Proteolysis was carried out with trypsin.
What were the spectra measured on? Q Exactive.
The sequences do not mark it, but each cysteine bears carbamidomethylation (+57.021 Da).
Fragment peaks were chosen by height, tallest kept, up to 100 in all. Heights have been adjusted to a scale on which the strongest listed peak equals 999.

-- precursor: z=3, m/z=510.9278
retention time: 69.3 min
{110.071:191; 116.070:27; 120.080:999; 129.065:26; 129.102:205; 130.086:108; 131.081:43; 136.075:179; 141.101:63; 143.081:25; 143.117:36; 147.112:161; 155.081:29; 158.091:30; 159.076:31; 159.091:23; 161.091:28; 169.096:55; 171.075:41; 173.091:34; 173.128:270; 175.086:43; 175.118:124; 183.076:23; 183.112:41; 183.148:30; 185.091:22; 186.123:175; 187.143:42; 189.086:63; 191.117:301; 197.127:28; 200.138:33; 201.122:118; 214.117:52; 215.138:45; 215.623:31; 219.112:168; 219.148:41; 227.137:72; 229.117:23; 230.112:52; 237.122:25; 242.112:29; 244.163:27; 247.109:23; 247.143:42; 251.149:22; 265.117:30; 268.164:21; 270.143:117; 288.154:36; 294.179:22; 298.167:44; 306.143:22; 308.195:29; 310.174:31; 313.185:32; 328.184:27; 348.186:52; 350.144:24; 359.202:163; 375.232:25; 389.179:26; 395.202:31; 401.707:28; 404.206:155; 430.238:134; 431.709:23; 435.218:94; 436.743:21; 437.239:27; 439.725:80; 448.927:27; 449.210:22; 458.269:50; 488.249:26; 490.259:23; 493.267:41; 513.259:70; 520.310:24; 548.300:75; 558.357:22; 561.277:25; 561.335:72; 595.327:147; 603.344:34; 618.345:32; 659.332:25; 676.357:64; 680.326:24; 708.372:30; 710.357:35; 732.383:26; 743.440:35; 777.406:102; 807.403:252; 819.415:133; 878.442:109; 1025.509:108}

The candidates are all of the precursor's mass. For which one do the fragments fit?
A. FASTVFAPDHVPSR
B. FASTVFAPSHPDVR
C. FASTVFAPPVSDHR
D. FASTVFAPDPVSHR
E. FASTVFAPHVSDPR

A fits best. The number of matched b and y ions is 14 for A, 10 for B, 10 for C, 12 for D and 10 for E.

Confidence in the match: 0.99
Matched peaks: immonium H = 110.071, immonium F = 120.080, int AS-CO = 131.081, int AP-CO = 141.101, y1-NH3 = 158.091, int AS = 159.076, int ST-CO = 161.091, int AP = 169.096, int ST-H2O = 171.075, int TV-CO = 173.128, y1 = 175.118, int TV-H2O = 183.112, int PS = 185.091, int ST = 189.086, a2 = 191.117, int VP = 197.127, int TV = 201.122, b2 = 219.112, int VF-CO = 219.148, int VF = 247.143, int STV-H2O = 270.143, int STV = 288.154, y5²⁺ = 298.167, b3 = 306.143, int PDH = 350.144, y3 = 359.202, b4-H2O = 389.179, y7-H2O²⁺ = 395.202, y7²⁺ = 404.206, int STVF = 435.218, y8²⁺ = 439.725, int PDHV = 449.210, y4 = 458.269, b5-H2O = 488.249, y9²⁺ = 513.259, y5 = 595.327, y6 = 710.357, y7 = 807.403, y8 = 878.442, y9 = 1025.509